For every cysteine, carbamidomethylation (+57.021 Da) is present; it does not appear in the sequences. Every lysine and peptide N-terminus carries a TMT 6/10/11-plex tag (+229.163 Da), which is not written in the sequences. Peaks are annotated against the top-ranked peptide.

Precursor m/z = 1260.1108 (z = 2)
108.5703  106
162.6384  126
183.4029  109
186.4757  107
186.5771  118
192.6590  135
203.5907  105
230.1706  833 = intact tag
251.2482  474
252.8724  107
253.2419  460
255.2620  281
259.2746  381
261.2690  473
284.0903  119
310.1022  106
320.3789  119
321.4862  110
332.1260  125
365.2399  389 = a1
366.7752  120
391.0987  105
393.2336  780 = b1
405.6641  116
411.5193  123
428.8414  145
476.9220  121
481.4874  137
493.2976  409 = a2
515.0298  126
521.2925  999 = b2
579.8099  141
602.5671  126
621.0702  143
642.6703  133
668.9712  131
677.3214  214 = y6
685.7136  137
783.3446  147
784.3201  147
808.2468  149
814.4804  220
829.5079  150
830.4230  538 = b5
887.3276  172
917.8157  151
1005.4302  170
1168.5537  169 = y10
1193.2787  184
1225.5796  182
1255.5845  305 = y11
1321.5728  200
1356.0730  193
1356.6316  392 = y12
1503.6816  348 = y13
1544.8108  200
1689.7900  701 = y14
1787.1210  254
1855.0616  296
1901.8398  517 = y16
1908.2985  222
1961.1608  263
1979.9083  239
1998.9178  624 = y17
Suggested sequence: YQPPDWFTSNYTISTNAER - 0.99
PTMs: only the fixed ones; Chemical formula: C111[13C]4H164N27[15N]O36; Calculated mass: 2518.1968 Da; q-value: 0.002; Taxon: Mytilus galloprovincialis

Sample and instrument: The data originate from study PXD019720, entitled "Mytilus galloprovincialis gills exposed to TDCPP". Biological source: Mytilus galloprovincialis. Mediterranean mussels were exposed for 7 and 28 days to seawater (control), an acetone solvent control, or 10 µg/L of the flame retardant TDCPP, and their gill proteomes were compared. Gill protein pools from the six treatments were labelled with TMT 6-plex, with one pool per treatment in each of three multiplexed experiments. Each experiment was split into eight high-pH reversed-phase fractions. The proteins were cleaved with trypsin. These spectra were measured on LTQ Orbitrap Elite.